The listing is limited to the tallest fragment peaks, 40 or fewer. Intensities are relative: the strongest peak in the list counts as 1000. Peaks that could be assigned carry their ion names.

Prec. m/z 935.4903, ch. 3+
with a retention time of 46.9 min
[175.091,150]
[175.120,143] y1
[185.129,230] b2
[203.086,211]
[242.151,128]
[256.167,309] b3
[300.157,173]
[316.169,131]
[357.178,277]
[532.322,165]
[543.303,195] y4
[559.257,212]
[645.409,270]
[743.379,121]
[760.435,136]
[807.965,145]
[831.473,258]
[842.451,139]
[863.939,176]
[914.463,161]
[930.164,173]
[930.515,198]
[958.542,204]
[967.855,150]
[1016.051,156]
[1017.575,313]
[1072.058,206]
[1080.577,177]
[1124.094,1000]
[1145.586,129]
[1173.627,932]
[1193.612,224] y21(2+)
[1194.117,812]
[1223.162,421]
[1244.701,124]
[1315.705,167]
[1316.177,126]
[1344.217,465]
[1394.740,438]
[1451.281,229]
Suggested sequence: IAAYPFTTLTPNLGVMIDEVDPDRR (60%); else anything else (40%)
Measured neutral mass: 2803.449 Da

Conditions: Species listed for the study: Nitratidesulfovibrio vulgaris str. Hildenborough and Methanococcus maripaludis S2. Sample conditions: material: whole cells; medium: CCMA medium, anaerobic, 37 °C; time: stationary phase. Digestion protease: trypsin. Recorded with HCD fragmentation (instrument: Orbitrap Exploris 480).